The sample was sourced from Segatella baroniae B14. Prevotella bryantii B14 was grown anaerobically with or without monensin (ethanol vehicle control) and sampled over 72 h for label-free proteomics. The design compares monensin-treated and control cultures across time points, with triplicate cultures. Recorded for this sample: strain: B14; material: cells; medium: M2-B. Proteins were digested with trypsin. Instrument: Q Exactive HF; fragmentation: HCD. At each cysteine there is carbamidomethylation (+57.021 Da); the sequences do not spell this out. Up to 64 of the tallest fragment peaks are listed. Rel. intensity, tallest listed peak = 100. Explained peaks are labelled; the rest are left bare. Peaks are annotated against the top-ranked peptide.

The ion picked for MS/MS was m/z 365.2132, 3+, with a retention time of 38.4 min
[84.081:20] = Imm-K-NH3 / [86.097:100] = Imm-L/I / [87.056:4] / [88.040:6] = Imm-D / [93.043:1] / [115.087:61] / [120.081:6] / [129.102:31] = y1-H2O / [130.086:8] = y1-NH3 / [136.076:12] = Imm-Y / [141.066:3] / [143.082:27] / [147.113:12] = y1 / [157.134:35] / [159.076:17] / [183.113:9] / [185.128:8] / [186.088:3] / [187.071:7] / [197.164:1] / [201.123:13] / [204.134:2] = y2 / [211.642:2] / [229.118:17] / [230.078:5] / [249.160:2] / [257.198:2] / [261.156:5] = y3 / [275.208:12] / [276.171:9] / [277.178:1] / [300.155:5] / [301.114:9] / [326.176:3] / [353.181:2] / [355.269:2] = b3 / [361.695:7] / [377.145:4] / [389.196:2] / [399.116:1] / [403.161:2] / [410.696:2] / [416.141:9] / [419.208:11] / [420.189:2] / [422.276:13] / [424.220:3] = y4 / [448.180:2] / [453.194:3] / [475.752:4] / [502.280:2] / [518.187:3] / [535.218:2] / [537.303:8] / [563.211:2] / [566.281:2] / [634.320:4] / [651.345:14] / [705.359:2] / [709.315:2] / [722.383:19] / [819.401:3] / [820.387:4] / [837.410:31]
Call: KIIVDTYGGK
Posterior probability: 0.99
Molecular formula: C50H84N12O15; Calculated mass: 1092.6179 Da; Precursor error: -0.1 ppm; Bonds covered: 5 of 9; Protein: S-adenosylmethionine synthase (metK, D8DT36); Order taken from the database: K1-I3, V4-T6
Further peaks fit a co-eluting peptide: AALDANDFKK/3 at m/z 364.86, with 143.082 [b2] | 275.208 [y2] | 422.276 [y3] | 537.303 [y4] | 651.345 [y5] | 722.383 [y6] | 837.410 [y7]